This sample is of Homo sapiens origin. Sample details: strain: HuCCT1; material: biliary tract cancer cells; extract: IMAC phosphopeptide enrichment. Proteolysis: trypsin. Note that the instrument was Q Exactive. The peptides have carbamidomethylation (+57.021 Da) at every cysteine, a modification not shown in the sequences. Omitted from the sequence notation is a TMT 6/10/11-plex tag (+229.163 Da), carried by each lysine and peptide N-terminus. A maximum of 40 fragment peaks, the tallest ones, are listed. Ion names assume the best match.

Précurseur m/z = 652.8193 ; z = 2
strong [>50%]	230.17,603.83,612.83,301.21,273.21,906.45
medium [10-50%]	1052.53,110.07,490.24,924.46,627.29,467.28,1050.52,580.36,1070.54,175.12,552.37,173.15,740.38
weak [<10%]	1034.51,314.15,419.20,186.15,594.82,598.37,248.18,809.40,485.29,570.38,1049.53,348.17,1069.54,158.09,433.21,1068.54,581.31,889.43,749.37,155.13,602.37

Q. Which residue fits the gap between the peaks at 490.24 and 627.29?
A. Subtraction gives 137.05, which matches the residue mass of histidine (H) (137.06).

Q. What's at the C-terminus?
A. Arginine, R.

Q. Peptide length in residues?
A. The peptide has 11 residues.

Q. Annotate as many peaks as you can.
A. 175.12 = y1 +R, 433.21 = y5, 490.24 = y6 +G, 627.29 = y7 +H, 314.15 = y7 2+, 740.38 = y8 +I, 301.21 = b1 +A, 158.09 = y1-NH3, 809.40 = y9-H3PO4, 906.45 = y10-H3PO4, 467.28 = b3-H3PO4, 580.36 = b4-H3PO4, 273.21 = a1, 603.83 = prec-H3PO4 2+, 110.07 = immonium H, 230.17 = tag ion

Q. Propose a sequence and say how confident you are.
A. APS(+79.97)IHGGSGGR - confident

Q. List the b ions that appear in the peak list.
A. b1.

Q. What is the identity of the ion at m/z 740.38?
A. The ion observed at m/z 740.38 is y8. It represents the last 8 residues (IHGGSGGR), charge 1+.

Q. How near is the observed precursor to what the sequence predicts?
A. Calculation gives m/z 652.8191, hence an error of +0.3 ppm.

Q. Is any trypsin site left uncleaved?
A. Zero missed sites.